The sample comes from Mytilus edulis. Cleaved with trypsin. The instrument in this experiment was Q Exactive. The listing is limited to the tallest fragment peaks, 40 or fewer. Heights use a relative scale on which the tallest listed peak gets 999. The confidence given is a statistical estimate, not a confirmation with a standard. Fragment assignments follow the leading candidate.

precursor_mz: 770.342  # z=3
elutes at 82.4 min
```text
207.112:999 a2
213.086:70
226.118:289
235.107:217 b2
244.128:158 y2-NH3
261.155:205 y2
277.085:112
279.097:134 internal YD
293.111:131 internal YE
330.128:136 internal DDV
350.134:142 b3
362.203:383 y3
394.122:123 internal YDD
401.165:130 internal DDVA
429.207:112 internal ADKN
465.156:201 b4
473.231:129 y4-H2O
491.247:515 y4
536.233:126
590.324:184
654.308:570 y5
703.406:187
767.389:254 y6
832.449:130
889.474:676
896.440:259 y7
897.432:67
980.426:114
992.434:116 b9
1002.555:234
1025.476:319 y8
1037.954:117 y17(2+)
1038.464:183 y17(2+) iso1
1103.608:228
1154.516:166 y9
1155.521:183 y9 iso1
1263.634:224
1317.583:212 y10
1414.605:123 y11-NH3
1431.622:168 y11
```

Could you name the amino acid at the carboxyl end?
Lysine (K).

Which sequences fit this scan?
AYDDVADKNYEEELYETNK
Probability: 0.99
Alternatives: none

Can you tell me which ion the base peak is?
What appears at m/z 207.112 is a2, namely the first 2 residues (AY), charge 1+, minus CO.

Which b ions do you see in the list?
b2, b3, b4 and b9.

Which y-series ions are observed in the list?
y2, y3, y4, y5, y6, y7, y8, y9, y10, y11 and y17.